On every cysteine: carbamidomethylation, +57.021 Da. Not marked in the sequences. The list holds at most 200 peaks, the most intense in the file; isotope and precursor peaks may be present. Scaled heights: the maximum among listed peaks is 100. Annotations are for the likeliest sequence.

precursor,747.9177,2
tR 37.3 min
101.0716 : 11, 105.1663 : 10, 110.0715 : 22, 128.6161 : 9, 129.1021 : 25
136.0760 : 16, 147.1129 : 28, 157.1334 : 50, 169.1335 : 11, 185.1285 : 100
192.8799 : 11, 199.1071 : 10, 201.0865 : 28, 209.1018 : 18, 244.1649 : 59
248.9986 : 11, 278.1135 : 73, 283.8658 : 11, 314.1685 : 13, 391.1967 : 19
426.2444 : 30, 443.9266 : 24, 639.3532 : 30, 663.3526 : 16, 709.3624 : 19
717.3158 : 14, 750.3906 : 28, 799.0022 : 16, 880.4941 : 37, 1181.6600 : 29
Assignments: y1 +K at 147.1129; y4 +HAA at 426.2444; y7 +GGV at 639.3532; y9 +LQ at 880.4941; y12 +STL at 1181.6600; b2 +IA at 185.1285; b3 +E at 314.1685; y1-H2O at 129.1021; y8-NH3 at 750.3906; a2 at 157.1334; int. AE at 201.0865; int. HA at 209.1018; Imm-Q at 101.0716; Imm-H at 110.0715
Top candidate: IAESTLLQGGVHAAK, 90%
Modifications: none
Theoretical neutral mass: 1493.8202 Da
Precursor error: +0.4 ppm
Intensity explained: 58%
Backbone bonds with an ion: 6 of 14
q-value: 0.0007
Protein match: Paraslipin (FUT82_15250, A0A0B7GXI6)
Neutral mass: 1493.821 Da
Stretches of unproven order: I1-A2, S4-L6, L7-Q8, G9-V11, H12-A14

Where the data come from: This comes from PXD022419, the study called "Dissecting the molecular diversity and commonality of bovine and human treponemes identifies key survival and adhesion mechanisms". Conditions of this sample: material: cell pellet. Proteins were digested with trypsin. Instrument: Q Exactive.